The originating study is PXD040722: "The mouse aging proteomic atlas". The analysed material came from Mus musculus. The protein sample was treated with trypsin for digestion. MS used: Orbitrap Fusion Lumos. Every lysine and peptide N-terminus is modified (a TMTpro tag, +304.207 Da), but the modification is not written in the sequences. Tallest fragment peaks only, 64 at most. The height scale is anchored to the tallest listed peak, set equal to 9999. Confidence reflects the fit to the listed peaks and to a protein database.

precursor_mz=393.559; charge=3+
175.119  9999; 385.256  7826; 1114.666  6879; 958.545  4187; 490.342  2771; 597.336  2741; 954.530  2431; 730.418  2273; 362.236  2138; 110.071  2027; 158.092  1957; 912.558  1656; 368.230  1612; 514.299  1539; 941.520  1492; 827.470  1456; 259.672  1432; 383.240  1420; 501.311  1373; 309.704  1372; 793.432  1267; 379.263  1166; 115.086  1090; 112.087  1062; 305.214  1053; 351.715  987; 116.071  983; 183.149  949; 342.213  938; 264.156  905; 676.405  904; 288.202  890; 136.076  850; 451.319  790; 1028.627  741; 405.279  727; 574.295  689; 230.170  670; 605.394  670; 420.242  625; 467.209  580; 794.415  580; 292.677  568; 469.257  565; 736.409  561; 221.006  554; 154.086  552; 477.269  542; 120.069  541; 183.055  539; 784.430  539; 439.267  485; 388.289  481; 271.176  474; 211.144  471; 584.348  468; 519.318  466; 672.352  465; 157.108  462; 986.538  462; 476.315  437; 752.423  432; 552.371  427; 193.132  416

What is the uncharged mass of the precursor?
The calculation (m/z − 1.00728) × 3 returns 1177.655 Da.

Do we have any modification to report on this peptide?
Yes, record oxidation on M3.

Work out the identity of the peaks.
175.119,y1 +R
288.202,y2 +I
385.256,y3 +P
193.132,y3++
514.299,y4 +E
362.236,b1 +G
259.672,b2++ +R
794.415,b4 +M[Oxidation]E
157.108,y1-H2O
158.092,y1-NH3
271.176,y2-NH3
368.230,y3-NH3
597.336,y5-CH4SO
501.311,b2-NH3
730.418,b4-CH4SO
827.470,b5-CH4SO
986.538,b6-H2O
490.342,a2
112.087,R-NH3 immonium
305.214,tag ion

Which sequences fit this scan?
GRM[Oxidation]EPIR (very high, 99%)

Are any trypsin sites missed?
Number missed: 1, directly after R2.

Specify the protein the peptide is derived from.
Glutathione S-transferase A3 (Gsta3, P30115), residues 14 to 20.

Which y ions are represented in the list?
y1, y2, y3 and y4.